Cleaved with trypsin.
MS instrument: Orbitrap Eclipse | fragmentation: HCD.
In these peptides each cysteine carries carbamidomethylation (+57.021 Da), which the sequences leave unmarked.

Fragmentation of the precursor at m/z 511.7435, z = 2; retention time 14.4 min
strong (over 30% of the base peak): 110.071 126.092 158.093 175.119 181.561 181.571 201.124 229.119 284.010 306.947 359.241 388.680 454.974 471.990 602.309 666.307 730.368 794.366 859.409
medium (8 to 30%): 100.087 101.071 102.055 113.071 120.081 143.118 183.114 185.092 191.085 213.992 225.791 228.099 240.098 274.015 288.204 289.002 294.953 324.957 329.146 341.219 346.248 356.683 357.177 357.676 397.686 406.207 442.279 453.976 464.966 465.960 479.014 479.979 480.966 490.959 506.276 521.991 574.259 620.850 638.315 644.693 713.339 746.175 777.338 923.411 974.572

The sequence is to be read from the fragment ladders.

The precursor ion (m/z 511.7435, charge 2+) has a neutral mass of 1021.472 Da.

Reading the y ions from the C-terminus, with water plus a proton (19.018) as the start:
y1 175.119: +156.101 = R
y2 288.204: +113.085 = L/I
y3 359.241: +71.037 = A
y4 506.276: +147.035 = M(+15.99)
y5 666.307: +160.031 = C(+57.02)
y6 794.366: +128.059 = Q
y7 923.411: +129.045 = E
Going from the last y ion to the whole peptide (MH+): 99.07 = V

b ions read from the N-terminal end; the starting point is a proton (1.007):
b2 229.119: +228.112 = perhaps D + L/I, or E + V, or M + P (order unknown)
b3 357.177: +128.058 = Q

The spectrum matches VEQCM[+15.9949]ALR, whose calculated mass is 1021.468 Da. Caveat: nothing in these steps tells L from I.

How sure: near certain
Interpreted peaks: immonium Q (101.071), immonium E (102.055), y1-NH3 (158.093), y1 (175.119), a2 (201.124), b2 (229.119), y2 (288.204), b3 (357.177), y3 (359.241), y6^2+ (397.686), y4-CH4SO (442.279), y4 (506.276), y5-CH4SO (602.309), y5 (666.307), y6-CH4SO (730.368), y6-NH3 (777.338), y6 (794.366), y7-CH4SO (859.409), y7 (923.411)